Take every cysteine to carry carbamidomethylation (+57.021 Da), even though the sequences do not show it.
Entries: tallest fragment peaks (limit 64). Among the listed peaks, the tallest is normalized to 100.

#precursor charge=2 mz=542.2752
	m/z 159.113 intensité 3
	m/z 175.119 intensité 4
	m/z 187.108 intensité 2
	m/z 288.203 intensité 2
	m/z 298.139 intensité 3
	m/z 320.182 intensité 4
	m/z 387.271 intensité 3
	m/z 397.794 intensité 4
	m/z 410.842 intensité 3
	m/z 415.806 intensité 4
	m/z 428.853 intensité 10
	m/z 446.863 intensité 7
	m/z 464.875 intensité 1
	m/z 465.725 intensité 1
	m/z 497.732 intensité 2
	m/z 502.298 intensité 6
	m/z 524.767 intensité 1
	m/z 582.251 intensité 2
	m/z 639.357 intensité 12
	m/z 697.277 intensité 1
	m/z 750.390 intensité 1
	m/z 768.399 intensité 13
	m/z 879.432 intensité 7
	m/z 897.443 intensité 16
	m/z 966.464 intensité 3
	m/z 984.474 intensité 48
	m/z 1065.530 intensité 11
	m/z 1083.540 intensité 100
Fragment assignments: [(159.113, "a2"), (175.119, "y1"), (187.108, "b2"), (288.203, "y2"), (298.139, "b3-H2O"), (320.182, "y5 2+"), (387.271, "y3"), (502.298, "y4"), (582.251, "b5"), (639.357, "y5"), (697.277, "b6"), (750.390, "y6-H2O"), (768.399, "y6"), (879.432, "y7-H2O"), (897.443, "y7"), (966.464, "y8-H2O"), (984.474, "y8"), (1083.540, "prec")]
Shortlist:
* VSEEHDVLR (secure, 99%)
PTMs: none
Molecular formula: C45H74N14O17
Theoretical neutral mass: 1082.5356 Da
Precursor mass error: +0.2 ppm
Explained intensity: 84%
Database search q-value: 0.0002
Protein: Hematopoietic lineage cell-specific protein (HCLS1, P14317)
Taxon: Homo sapiens
Residues whose order the peaks leave open: none

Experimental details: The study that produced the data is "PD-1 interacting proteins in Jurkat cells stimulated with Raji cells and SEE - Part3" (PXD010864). Species: Homo sapiens. Conditions of this sample: strain: Jurkat T cells with Raji B cells; material: cell lysate; extract: Strep-Tactin affinity purification of PD-1 complexes. Proteolysis was carried out with trypsin. MS instrument: Orbitrap Fusion Lumos. Processing: isotope clusters collapsed and converted to charge 1; other peaks left as measured.